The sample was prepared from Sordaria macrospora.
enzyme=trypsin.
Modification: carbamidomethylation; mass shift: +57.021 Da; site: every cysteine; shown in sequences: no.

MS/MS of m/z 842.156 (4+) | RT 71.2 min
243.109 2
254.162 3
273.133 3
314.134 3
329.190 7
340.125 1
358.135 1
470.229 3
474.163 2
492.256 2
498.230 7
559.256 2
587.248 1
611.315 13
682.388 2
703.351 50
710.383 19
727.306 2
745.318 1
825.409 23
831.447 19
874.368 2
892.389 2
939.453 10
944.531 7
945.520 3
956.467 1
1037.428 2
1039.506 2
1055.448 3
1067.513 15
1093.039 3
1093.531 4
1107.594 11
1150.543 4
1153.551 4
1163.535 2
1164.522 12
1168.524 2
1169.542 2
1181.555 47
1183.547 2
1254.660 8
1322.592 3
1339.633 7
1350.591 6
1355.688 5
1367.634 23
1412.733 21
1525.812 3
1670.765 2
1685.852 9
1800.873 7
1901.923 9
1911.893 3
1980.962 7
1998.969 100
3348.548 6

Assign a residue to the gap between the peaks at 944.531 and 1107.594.
Peak-to-peak difference 163.063; matches tyrosine (Y), residue mass 163.063.

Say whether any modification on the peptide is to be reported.
Modifications to report: none.

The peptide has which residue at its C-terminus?
Arginine (R)

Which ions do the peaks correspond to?
y3 +PGR 329.190
y4 +Y 492.256
y6 +PN 703.351
y7 +K 831.447
y8 +I 944.531
y9 +Y 1107.594
y10 +F 1254.660
y12 +GT 1412.733
y13 +L 1525.812
y14 +C 1685.852
y15 +D 1800.873
y16 +T 1901.923
y17 +P 1998.969
y18²⁺ +W 1093.039
b2 +RP 254.162
b4 +ED 498.230
b5 +I 611.315
b6 +V 710.383
b7 +D 825.409
b8 +N 939.453
b8²⁺ 470.229
b9 +Q 1067.513
b10 +N 1181.555
b11 +W 1367.634
y17-H2O 1980.962
b10-H2O 1163.535
b10-NH3 1164.522
a6 682.388
a11 1339.633
int. NQ 243.109
int. PTD 314.134
int. DNQ 358.135
int. PTDC 474.163
int. PTDCL 587.248

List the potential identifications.
RPEDIVDNQNWPTDCLGTFYIKPNYPGR (firm)